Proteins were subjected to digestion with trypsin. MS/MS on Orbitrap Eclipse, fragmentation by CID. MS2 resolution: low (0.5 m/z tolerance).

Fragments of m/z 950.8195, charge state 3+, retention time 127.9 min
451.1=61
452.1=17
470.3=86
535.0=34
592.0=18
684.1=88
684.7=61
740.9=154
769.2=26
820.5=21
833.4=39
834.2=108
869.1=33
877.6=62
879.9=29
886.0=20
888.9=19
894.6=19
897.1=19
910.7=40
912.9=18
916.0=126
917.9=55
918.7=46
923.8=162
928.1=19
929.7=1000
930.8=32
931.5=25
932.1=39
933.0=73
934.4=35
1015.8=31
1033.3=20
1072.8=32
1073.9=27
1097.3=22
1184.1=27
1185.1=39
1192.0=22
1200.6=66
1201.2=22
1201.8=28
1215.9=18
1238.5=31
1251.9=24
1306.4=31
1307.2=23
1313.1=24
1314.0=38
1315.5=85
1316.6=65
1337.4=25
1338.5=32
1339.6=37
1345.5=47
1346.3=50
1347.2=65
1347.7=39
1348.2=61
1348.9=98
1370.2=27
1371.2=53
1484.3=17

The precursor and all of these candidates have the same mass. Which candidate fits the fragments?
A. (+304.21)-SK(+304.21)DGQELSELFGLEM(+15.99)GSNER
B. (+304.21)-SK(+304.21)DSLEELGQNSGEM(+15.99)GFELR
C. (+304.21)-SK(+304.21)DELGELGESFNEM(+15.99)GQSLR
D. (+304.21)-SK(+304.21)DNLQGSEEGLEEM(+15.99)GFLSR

(+304.21)-SK(+304.21)DELGELGESFNEM(+15.99)GQSLR (C). The b and y ion matches total 5 for A, 4 for B, 14 for C and 6 for D.

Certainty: confident, 99%
Fragment matches: 470.3: b3++, 535.0: b4++, 740.9: b8++, 834.2: b10++, 877.6: b11++, 1072.8: b14++